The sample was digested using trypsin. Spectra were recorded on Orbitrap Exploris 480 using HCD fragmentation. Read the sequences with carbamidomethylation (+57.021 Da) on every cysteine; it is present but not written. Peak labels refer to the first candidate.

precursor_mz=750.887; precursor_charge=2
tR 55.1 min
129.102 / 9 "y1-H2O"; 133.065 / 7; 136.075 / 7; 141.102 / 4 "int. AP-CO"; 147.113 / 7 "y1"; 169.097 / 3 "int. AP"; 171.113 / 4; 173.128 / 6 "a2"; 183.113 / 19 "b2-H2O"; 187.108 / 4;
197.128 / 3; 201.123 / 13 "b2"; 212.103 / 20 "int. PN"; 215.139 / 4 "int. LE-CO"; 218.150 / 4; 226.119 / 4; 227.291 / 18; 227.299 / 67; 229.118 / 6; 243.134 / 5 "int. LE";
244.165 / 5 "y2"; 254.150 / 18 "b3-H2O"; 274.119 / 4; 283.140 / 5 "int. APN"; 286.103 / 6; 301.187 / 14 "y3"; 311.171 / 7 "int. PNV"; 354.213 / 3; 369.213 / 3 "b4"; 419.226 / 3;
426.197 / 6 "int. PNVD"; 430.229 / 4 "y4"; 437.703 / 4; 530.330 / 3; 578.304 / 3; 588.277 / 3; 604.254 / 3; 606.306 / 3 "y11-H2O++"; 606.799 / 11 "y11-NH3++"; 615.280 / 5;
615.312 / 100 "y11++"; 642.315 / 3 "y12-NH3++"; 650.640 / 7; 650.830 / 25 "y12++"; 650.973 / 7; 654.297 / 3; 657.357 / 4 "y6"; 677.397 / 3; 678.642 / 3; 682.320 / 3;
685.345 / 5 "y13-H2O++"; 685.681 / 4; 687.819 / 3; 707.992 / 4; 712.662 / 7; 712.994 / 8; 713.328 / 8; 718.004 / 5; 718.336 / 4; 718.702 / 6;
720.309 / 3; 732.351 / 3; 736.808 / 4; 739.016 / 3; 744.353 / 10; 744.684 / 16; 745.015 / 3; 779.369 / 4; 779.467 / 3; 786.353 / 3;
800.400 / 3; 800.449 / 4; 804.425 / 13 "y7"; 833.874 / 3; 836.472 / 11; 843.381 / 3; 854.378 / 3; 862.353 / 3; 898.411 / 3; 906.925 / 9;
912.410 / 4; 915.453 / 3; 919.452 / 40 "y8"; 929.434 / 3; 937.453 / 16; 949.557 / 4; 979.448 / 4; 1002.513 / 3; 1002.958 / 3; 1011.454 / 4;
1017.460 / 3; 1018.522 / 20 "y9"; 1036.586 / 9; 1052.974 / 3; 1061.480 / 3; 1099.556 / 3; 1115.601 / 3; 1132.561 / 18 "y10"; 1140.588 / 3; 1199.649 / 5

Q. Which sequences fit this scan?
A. ISAPNVDFNLEGPK
Conf.: 99%
Alternative assignments: none

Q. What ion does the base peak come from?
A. Identity of m/z 615.312: y11++ - the last 11 residues (PNVDFNLEGPK), charge 2+.

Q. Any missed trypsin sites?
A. Zero missed sites.

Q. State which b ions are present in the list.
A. b2 and b4.